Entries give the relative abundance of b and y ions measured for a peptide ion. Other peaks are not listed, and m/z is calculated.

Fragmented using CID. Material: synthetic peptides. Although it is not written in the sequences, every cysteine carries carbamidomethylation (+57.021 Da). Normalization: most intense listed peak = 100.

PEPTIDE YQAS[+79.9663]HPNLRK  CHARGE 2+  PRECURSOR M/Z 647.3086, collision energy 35
(627.394 100.0) [y(5)]
(574.256 49.0) [b(9)++]
(764.276 46.0) [b(6)]
(292.129 42.0) [b(2)]
(363.166 27.0) [b(3)]
(530.341 27.0) [y(4)]
(667.224 24.0) [b(5)]
(1002.488 16.0) [y(8)]
(565.777 10.0) [y(9)++]
(931.451 10.0) [y(7)]
(501.748 8.0) [y(8)++]
(466.229 7.0) [y(7)++]
(991.403 7.0) [b(8)]
(303.214 6.0) [y(2)]
(416.298 6.0) [y(3)]
(382.642 3.0) [b(6)++]
(439.663 2.0) [b(7)++]
(1147.504 2.0) [b(9)]

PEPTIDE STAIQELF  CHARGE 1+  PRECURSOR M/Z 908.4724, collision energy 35
(743.393 100.0) [b(7)]
(630.309 31.0) [b(6)]
(536.271 12.0) [y(4)]
(501.267 7.0) [b(5)]
(649.356 5.0) [y(5)]
(373.208 4.0) [b(4)]
(720.393 2.0) [y(6)]

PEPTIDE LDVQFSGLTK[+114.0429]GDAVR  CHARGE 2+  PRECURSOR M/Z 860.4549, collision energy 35
(1117.596 100.0) [y(10)]
(1030.564 73.0) [y(9)]
(1264.664 62.0) [y(11)]
(517.273 57.0) [y(5)]
(747.367 41.0) [b(7)]
(759.411 40.0) [y(6)]
(746.399 38.0) [y(13)++]
(688.346 34.0) [b(12)++]
(345.224 31.0) [y(3)]
(803.913 28.0) [y(14)++]
(1203.637 19.0) [b(10)]
(973.543 17.0) [y(8)]
(603.314 14.0) [b(5)]
(1375.685 11.0) [b(12)]
(696.865 10.0) [y(12)++]
(460.251 9.0) [y(4)]
(1545.791 9.0) [b(14)]
(456.245 8.0) [b(4)]
(690.346 8.0) [b(6)]
(961.499 8.0) [b(9)]
(632.836 7.0) [y(11)++]
(328.187 6.0) [b(3)]
(515.786 6.0) [y(9)++]
(487.275 5.0) [y(8)++]
(1392.723 5.0) [y(12)]
(274.187 4.0) [y(2)]
(559.302 4.0) [y(10)++]
(1260.658 3.0) [b(11)]
(602.322 2.0) [b(10)++]
(630.833 2.0) [b(11)++]
(1446.722 2.0) [b(13)]
(773.399 1.0) [b(14)++]

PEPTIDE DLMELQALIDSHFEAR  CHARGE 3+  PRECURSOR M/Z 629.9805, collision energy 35
(830.412 100.0) [y(14)++]
(764.891 50.0) [y(13)++]
(700.370 26.0) [y(12)++]
(643.828 13.0) [y(11)++]
(579.799 10.0) [y(10)++]
(602.285 10.0) [b(5)]
(487.738 7.0) [y(8)++]
(229.118 6.0) [b(2)]
(489.201 6.0) [b(4)]
(544.280 6.0) [y(9)++]
(431.196 4.0) [y(7)++]
(360.159 3.0) [b(3)]
(373.683 2.0) [y(6)++]
(522.267 2.0) [y(4)]
(730.344 2.0) [b(6)]
(821.893 2.0) [b(14)++]
(914.465 2.0) [b(8)]
(246.156 1.0) [y(2)]
(801.381 1.0) [b(7)]
(1027.549 1.0) [b(9)]

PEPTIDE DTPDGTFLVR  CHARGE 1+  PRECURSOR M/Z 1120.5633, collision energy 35
(1005.536 100.0) [y(9)]
(692.409 92.0) [y(6)]
(807.436 6.0) [y(7)]
(904.489 5.0) [y(8)]
(946.452 1.0) [b(9)]

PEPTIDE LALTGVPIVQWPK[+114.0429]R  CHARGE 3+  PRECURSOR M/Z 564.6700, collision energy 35
(754.441 100.0) [y(12)++]
(697.899 53.0) [y(11)++]
(514.310 43.0) [y(3)]
(647.375 40.0) [y(10)++]
(700.389 27.0) [y(4)]
(789.959 21.0) [y(13)++]
(569.330 17.0) [y(8)++]
(185.128 14.0) [b(2)]
(555.350 14.0) [b(6)]
(399.260 12.0) [b(4)]
(618.864 12.0) [y(9)++]
(828.448 11.0) [y(5)]
(298.213 10.0) [b(3)]
(350.698 10.0) [y(4)++]
(520.804 9.0) [y(7)++]
(765.487 7.0) [b(8)]
(257.658 6.0) [y(3)++]
(414.727 6.0) [y(5)++]
(464.262 6.0) [y(6)++]
(992.614 5.0) [b(10)]
(927.516 4.0) [y(6)]
(1137.653 4.0) [y(8)]
(175.119 2.0) [y(1)]
(417.257 2.0) [y(2)]
(456.282 2.0) [b(5)]
(652.403 2.0) [b(7)]
(864.555 2.0) [b(9)]
(759.446 1.0) [b(13)++]

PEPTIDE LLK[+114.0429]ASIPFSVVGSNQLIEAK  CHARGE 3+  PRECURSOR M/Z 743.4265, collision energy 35
(959.516 100.0) [y(9)]
(1006.065 60.0) [b(18)++]
(941.543 47.0) [b(17)++]
(529.796 43.0) [y(10)++]
(347.193 40.0) [y(3)]
(1041.583 40.0) [b(19)++]
(902.494 34.0) [y(8)]
(635.382 33.0) [b(11)++]
(1058.584 31.0) [y(10)]
(885.001 29.0) [b(16)++]
(585.848 27.0) [b(10)++]
(460.277 24.0) [y(4)]
(815.462 19.0) [y(7)]
(627.382 18.0) [b(5)]
(663.893 14.0) [b(12)++]
(707.409 13.0) [b(13)++]
(1001.552 13.0) [y(18)++]
(1170.688 13.0) [b(10)]
(573.361 12.0) [y(5)]
(701.419 12.0) [y(6)]
(880.483 12.0) [y(17)++]
(622.846 11.0) [y(12)++]
(469.313 9.0) [b(3)]
(828.459 9.0) [b(15)++]
(540.350 8.0) [b(4)]
(579.330 7.0) [y(11)++]
(984.588 7.0) [b(8)]
(218.150 6.0) [y(2)]
(314.195 6.0) [b(5)++]
(480.261 6.0) [y(9)++]
(696.380 6.0) [y(13)++]
(801.448 5.0) [y(15)++]
(837.519 5.0) [b(7)]
(844.965 5.0) [y(16)++]
(1071.620 5.0) [b(9)]
(764.430 4.0) [b(14)++]
(1269.757 4.0) [b(11)]
(536.313 3.0) [b(9)++]
(1157.652 3.0) [y(11)]
(227.175 2.0) [b(2)]
(408.235 2.0) [y(7)++]
(451.751 2.0) [y(8)++]
(1058.094 2.0) [y(19)++]
(1244.684 2.0) [y(12)]
(370.737 1.0) [b(6)++]
(419.263 1.0) [b(7)++]